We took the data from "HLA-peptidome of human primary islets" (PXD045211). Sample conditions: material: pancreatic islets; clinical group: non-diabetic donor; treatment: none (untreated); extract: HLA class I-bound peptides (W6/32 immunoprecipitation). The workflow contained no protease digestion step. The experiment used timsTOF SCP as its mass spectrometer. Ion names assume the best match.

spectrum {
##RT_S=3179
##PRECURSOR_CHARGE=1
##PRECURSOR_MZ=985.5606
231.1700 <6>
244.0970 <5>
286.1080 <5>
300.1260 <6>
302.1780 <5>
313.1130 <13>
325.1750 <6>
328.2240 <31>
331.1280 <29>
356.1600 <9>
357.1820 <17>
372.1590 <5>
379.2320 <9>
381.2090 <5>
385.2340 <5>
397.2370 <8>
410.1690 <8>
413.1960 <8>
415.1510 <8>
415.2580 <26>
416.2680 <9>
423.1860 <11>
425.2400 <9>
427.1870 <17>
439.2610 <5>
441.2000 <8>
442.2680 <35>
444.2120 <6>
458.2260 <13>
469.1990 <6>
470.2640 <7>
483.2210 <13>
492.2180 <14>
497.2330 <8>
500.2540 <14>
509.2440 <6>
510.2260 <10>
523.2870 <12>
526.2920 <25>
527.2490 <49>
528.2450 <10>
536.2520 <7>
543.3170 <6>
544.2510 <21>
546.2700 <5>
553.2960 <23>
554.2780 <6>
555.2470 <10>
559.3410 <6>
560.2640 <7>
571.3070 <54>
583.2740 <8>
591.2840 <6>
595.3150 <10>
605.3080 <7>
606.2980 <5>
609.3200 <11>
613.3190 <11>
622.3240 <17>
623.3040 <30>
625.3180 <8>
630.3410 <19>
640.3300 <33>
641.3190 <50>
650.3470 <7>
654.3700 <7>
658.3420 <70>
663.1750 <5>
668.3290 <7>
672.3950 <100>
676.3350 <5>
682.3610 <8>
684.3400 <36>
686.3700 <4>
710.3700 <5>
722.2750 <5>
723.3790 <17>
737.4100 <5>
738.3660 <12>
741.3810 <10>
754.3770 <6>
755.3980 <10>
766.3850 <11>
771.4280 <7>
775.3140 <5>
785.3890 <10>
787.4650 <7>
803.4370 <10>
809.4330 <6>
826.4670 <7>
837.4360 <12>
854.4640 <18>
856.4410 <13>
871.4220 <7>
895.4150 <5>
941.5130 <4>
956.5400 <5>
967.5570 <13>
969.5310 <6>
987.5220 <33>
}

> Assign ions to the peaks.
y2 at 231.1700 | int(NES-H2O) at 313.1130 | b3 at 328.2240 | int(NES) at 331.1280 | int(INE) at 357.1820 | y4 at 415.2580 | y4 iso1 at 416.2680 | b4-NH3 at 425.2400 | b4 at 442.2680 | int(INES) at 444.2120 | int(LINE) at 470.2640 | y5-H2O at 526.2920 | a5 at 543.3170 | b5-H2O at 553.2960 | b5-NH3 at 554.2780 | b5 at 571.3070 | a6 at 630.3410 | b6-H2O at 640.3300 | b6-NH3 at 641.3190 | b6 at 658.3420 | b7-NH3 at 738.3660 | b7 at 755.3980 | y7 at 771.4280 | a8 at 826.4670 | b8-NH3 at 837.4360 | b8 at 854.4640 | p-H2O at 967.5570

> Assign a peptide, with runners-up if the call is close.
1. TLINESPVL - near certain, 99%

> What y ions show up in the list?
y2, y4 and y7.